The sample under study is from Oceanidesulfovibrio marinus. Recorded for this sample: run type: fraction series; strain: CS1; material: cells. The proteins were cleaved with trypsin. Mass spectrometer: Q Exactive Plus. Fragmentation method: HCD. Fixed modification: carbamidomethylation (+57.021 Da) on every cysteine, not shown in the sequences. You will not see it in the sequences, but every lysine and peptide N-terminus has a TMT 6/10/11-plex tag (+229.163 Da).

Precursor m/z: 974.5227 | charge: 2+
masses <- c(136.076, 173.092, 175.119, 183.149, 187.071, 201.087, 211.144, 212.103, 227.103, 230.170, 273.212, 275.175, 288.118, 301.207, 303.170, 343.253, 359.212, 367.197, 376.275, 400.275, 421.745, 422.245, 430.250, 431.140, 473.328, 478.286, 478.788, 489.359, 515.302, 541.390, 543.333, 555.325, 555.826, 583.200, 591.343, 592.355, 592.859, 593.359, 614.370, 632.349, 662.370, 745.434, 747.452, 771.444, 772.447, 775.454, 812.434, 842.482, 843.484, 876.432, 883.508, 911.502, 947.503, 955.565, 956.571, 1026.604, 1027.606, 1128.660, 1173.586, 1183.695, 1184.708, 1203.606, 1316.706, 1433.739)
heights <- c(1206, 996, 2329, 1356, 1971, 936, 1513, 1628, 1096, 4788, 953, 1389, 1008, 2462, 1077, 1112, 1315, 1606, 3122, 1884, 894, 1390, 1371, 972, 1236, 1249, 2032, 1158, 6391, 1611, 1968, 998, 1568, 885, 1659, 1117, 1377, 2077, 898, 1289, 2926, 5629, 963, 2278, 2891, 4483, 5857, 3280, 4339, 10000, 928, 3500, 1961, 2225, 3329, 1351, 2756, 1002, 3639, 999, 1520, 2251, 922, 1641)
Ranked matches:
1. AVDFLPESDIPNVFR [99%]
PTMs: only the fixed ones | Elemental formula: C87[13C]4H139N20[15N]O26 | Calculated mass: 1947.0305 Da | Precursor error: +0.2 ppm | Share of listed intensity explained: 30% | Bonds covered: 8 of 14 | Residues whose order the peaks leave open: P6-D9, P11-F14
Fragment ions: {"175.119": "y1", "632.349": "y5", "745.434": "y6", "1173.586": "y10", "1433.739": "y12", "301.207": "b1", "400.275": "b2", "515.302": "b3", "662.370": "b4", "775.454": "b5", "1203.606": "b9", "273.212": "a1", "230.170": "intact tag"}